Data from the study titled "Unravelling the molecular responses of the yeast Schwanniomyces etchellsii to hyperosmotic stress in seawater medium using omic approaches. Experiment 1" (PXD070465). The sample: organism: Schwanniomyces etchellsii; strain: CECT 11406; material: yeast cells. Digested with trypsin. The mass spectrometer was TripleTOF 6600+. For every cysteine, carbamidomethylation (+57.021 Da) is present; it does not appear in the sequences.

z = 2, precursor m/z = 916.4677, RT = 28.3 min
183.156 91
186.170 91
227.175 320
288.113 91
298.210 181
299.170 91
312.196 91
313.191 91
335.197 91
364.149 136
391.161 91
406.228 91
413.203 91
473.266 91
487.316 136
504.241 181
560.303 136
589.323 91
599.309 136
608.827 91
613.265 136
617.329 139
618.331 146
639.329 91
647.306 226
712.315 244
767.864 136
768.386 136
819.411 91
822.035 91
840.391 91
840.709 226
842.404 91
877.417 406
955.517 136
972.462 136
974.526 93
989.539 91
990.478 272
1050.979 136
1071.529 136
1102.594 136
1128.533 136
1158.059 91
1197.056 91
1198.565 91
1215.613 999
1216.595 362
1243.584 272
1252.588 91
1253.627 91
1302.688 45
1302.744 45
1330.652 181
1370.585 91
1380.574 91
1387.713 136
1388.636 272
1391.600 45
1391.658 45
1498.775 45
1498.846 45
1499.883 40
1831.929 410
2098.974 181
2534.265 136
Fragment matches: y3 +STK at 335.197, y4 +A at 406.228, y8 at 877.417, y11 +PQI at 1215.613, y12 +D at 1330.652, y14^2 +FG at 767.864, b2 +LL at 227.175, b3 +A at 298.210, b6 +FGD at 617.329, b9 +PQI at 955.517, y11-NH3 at 1198.565, b6-H2O at 599.309, precursor at 1831.929, int(AFGD) at 391.161
Peptide: LLAFGDPQINGNWASTK
Certainty: 90%
Modifications: none
Formula: C83H126N22O25
Matched intensity: 35%
Bond coverage: 7 of 16
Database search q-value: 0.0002
Measured neutral mass: 1830.921 Da